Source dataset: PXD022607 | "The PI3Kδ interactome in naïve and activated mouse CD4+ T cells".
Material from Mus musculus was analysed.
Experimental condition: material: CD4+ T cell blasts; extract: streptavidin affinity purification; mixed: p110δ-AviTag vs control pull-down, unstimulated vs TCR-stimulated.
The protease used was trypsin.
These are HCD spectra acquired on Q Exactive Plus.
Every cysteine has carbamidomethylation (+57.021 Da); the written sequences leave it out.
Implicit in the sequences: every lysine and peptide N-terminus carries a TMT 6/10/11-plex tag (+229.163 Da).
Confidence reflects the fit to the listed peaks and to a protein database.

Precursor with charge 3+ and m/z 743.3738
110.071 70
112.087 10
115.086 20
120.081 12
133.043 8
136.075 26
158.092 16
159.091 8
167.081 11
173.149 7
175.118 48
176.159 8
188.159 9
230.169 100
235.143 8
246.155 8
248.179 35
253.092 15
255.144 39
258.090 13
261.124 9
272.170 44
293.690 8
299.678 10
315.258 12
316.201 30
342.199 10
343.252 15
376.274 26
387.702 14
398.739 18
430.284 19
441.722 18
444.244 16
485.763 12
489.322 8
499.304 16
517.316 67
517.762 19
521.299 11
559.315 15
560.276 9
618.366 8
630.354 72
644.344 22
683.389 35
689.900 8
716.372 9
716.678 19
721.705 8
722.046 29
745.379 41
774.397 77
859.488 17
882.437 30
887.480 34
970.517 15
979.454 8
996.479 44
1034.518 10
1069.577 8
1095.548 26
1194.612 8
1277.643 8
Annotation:
- y1 +R, 175.118
- y2 +P, 272.170
- y5 +SSI, 559.315
- y6 +A, 630.354
- y7 +D, 745.379
- y8 +H, 882.437
- y8(2+), 441.722
- y9 +N, 996.479
- y10 +V, 1095.548
- y11 +V, 1194.612
- b1 +L, 343.252
- b2 +S, 430.284
- b3 +S, 517.316
- b5 +PC, 774.397
- b6 +I, 887.480
- b7 +M(ox), 1034.518
- y1-NH3, 158.092
- y2-NH3, 255.144
- y9-NH3, 979.454
- b3-H2O, 499.304
- b7-CH4SO, 970.517
- a1, 315.258
- a3, 489.322
- a6, 859.488
- parent-CH4SO(3+), 722.046
- int. HD, 253.092
- int. PC, 258.090
- int. IM(ox), 261.124
- immonium H, 110.071
- immonium R-NH3, 112.087
- immonium C(cam), 133.043
- intact tag, 230.169
Ranking:
1. LSSPCIM(ox)VVNHDASSIPR (0.90)
PTMs: oxidation on M7 | Theoretical neutral mass: 2227.1292 Da | Precursor error: -13.3 ppm | Bonds covered: 14 of 17 | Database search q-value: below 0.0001 | Precursor neutral mass: 2227.100 Da | Order taken from the database: P4-C5, S14-I16